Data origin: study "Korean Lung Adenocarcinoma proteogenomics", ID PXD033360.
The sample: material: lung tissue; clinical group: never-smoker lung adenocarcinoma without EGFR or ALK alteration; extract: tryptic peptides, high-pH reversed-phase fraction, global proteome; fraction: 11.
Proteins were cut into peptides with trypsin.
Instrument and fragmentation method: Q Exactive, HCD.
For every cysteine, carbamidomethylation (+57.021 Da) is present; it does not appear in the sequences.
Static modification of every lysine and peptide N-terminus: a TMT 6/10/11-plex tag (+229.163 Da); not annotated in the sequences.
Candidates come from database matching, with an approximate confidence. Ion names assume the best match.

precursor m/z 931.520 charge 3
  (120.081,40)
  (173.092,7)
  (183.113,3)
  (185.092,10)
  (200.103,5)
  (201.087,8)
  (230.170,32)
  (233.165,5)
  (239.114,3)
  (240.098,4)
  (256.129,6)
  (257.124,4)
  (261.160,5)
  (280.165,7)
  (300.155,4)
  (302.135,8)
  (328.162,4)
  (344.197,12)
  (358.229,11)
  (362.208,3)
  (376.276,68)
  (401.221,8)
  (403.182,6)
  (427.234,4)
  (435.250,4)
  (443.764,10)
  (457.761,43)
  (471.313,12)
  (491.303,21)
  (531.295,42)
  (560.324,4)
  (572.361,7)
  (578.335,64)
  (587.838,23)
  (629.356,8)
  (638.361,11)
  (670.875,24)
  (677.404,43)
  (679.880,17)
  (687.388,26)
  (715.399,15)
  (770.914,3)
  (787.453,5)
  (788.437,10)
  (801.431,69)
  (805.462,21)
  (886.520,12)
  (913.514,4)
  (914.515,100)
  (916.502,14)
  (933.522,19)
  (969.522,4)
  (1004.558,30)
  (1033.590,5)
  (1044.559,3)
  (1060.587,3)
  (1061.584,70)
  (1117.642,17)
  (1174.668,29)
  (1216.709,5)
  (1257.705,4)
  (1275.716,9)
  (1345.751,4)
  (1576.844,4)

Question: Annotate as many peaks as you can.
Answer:
376.276 → y1
491.303 → y2
578.335 → y3
677.404 → y4
805.462 → y5
933.522 → y6
1004.558 → y7
1117.642 → y8
1216.709 → y9
1345.751 → y10
358.229 → b1
471.313 → b2
572.361 → b3
687.388 → b4
801.431 → b5
914.515 → b6
1061.584 → b7
1174.668 → b8
1275.716 → b9
1576.844 → b12
560.324 → y3-H2O
787.453 → y5-H2O
788.437 → y5-NH3
916.502 → y6-NH3
1044.559 → b7-NH3
1257.705 → b9-H2O
886.520 → a6
1033.590 → a7
173.092 → int(TA)
200.103 → int(AQ)
201.087 → int(AE)
233.165 → int(IF-CO)
257.124 → int(QQ)
261.160 → int(IF)
300.155 → int(AEV)
302.135 → int(TAE)
328.162 → int(AQQ)
344.197 → int(FLT-H2O)
362.208 → int(FLT)
403.182 → int(TTAE)
120.081 → immonium F
230.170 → cleaved tag

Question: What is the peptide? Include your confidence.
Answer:
- QITDNIFLTTAEVIAQQVSDK (0.99)

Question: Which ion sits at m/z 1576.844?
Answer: m/z 1576.844, ion b12, the first 12 residues (QITDNIFLTTAE), charge 1+.